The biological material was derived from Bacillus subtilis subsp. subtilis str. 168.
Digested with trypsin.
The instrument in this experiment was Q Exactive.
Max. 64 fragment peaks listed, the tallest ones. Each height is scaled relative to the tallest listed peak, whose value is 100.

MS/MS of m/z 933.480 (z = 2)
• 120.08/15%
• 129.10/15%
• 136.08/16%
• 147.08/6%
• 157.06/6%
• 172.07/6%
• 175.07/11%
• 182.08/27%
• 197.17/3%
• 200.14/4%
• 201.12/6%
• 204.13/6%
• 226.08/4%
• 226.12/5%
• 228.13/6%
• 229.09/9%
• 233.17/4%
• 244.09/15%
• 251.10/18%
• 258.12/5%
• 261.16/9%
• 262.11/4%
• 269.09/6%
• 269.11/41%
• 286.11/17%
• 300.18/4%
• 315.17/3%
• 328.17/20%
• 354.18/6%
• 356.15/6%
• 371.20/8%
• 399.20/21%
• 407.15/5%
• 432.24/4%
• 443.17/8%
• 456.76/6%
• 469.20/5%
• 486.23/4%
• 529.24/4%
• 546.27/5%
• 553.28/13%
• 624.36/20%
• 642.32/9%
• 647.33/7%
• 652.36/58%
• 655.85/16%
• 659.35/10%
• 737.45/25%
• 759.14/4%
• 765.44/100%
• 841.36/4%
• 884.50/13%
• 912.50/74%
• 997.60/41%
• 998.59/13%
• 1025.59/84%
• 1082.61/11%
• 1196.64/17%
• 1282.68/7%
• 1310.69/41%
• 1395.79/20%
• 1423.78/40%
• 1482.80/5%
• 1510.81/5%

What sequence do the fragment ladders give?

Converting the precursor at m/z 933.480 (2+) to neutral mass gives 1864.945 Da.

y-ion series, C-terminus onward, starting at 19.018 (water plus a proton):
y1 182.08: +163.06 = Y
y2 269.11: +87.03 = S
y3 356.15: +87.04 = S
y4 443.17: +87.02 = S
y ion 841.36: +398.19 = an unread stretch
Delta mass, final y ion to intact peptide (MH+): 1024.59 = an unread stretch

b-ion ladder, read starting at the N-terminus, from a single proton (1.007):
b ion 328.17: +327.16 = an unread stretch
b ion 553.28: +225.11 = a gap, perhaps P + Q
b ion 652.36: +99.08 = V
b ion 765.44: +113.08 = L/I
b ion 912.50: +147.06 = F
b ion 1025.59: +113.09 = L/I
b ion 1082.61: +57.02 = G
b ion 1196.64: +114.03 = N
b ion 1310.69: +114.05 = N
b ion 1423.78: +113.09 = L/I
b ion 1510.81: +87.03 = S
MH+ - H2O - last b ion: 337.13 = an unread stretch

Combined: [327.16 Da][225.11 Da]VLFLGNNLSSSY. These steps give only the mass of each gap. Leu and Ile weigh the same, so both are written L.

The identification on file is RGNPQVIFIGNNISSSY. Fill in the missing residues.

327.16 Da is RGN, whose residues add up to 327.166.
225.11 Da is PQ, whose residues add up to 225.111.
Peptide mass: 1864.943 Da (calculated).

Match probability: 99%
Marked peaks: y1 (182.08); y2 (269.11); y3 (356.15); y4 (443.17); y8 (841.36); b3 (328.17); b5 (553.28); b6 (652.36); b7 (765.44); b8 (912.50); b8(2+) (456.76); b9 (1025.59); b10 (1082.61); b11 (1196.64); b12 (1310.69); b12(2+) (655.85); b13 (1423.78); b14 (1510.81); y2-H2O (251.10); b12-NH3(2+) (647.33); a3 (300.18); a6 (624.36); a7 (737.45); a8 (884.50); a13 (1395.79); internal-SS-CO (147.08); internal-SS-H2O (157.06); internal-GN (172.07); internal-SS (175.07); internal-QV-CO (200.14); internal-IS (201.12); internal-PQ (226.12); internal-QV (228.13); internal-NN (229.09); internal-IF-CO (233.17); internal-IF (261.16); internal-GNN (286.11); internal-NIS (315.17); internal-IGNN (399.20); F immonium (120.08); Y immonium (136.08)